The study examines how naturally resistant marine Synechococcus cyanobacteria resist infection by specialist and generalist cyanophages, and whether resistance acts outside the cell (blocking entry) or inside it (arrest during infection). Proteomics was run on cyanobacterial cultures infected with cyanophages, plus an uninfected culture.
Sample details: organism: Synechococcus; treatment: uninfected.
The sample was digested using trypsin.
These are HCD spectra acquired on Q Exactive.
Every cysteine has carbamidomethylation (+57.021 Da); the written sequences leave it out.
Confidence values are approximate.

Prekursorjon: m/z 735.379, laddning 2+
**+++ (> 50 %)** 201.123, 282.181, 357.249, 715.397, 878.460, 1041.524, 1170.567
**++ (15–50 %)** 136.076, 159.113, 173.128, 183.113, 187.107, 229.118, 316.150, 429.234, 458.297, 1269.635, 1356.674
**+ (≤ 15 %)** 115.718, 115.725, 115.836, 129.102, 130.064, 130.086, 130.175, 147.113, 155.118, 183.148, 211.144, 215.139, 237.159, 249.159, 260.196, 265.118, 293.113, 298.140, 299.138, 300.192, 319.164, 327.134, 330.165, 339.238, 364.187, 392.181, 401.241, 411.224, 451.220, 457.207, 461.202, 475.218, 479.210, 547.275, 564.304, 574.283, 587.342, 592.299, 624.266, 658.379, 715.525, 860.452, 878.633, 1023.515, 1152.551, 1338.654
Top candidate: ISVEYYGAETPLK (99%)
Mods: none
Monoisotopic mass: 1468.7450 Da
Bonds covered: 12 of 12
Neutral mass: 1468.743 Da
Stretches of unproven order: none
Explained peaks:
129.102,y1-H2O
130.086,y1-NH3
136.076,immonium Y
147.113,y1
159.113,int. SV-CO
173.128,a2
183.113,b2-H2O
183.148,int. PL-CO
187.107,int. SV
201.123,b2
211.144,int. PL
229.118,int. VE
260.196,y2
265.118,int. EY-CO
282.181,b3-H2O
293.113,int. EY
298.140,int. SVE-H2O
299.138,int. YY-CO
300.192,b3
316.150,int. SVE
327.134,int. YY
339.238,y3-H2O
357.249,y3
392.181,int. VEY
401.241,a4
411.224,b4-H2O
429.234,b4
458.297,y4
479.210,int. SVEY
564.304,a5
574.283,b5-H2O
587.342,y5
592.299,b5
658.379,y6
715.397,y7
860.452,y8-H2O
878.460,y8
1023.515,y9-H2O
1041.524,y9
1152.551,y10-H2O
1170.567,y10
1269.635,y11
1338.654,y12-H2O
1356.674,y12